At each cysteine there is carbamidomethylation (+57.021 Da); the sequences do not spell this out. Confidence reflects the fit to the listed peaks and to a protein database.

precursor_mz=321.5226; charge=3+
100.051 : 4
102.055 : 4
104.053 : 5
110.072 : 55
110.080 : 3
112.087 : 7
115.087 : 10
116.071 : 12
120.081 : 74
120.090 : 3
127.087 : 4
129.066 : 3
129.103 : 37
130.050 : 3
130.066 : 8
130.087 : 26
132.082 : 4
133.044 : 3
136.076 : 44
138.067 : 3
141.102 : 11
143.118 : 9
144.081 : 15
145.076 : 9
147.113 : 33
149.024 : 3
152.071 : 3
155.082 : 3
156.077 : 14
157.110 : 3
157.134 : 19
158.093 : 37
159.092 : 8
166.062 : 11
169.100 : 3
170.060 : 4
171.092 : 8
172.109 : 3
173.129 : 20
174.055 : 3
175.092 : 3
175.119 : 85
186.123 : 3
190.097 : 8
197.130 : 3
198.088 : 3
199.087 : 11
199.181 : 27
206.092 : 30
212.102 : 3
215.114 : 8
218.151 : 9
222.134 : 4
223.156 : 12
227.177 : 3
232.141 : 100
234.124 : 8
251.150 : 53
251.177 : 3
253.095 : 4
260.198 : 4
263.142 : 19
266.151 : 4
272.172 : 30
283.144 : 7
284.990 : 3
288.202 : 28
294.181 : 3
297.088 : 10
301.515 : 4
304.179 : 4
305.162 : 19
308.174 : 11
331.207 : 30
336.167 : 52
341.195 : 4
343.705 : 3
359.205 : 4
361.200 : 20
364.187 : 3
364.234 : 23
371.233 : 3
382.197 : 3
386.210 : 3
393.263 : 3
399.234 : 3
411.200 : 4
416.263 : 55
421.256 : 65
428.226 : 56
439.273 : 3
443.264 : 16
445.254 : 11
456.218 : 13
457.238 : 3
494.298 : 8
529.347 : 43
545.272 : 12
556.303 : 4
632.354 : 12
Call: LHLGPNVGR (confidence 99%)
Mods: none
Theoretical neutral mass: 961.5457 Da
Precursor error: +0.2 ppm
Intensity explained: 39%
Backbone bonds with an ion: 7 of 8
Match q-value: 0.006
Order not fixed by the main ion series: L1-H2
Interpreted peaks:
175.119,y1 +R
232.141,y2 +G
331.207,y3 +V
445.254,y4 +N
251.150,b2 +LH
364.234,b3 +L
421.256,b4 +G
632.354,b6 +PN
157.110,y1-H2O
158.093,y1-NH3
215.114,y2-NH3
428.226,y4-NH3
263.142,y5-NH3++
386.210,b8-NH3++
223.156,a2
393.263,a4
308.174,int. HLG
110.072,imm H
112.087,imm R-NH3

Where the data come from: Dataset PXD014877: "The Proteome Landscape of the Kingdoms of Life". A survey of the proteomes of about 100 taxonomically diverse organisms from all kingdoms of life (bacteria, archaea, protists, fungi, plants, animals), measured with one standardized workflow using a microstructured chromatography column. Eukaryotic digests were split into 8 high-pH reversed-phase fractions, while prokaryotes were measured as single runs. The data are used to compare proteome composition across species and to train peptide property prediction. Digestion: trypsin. Instrument: Q Exactive (fragmentation by HCD).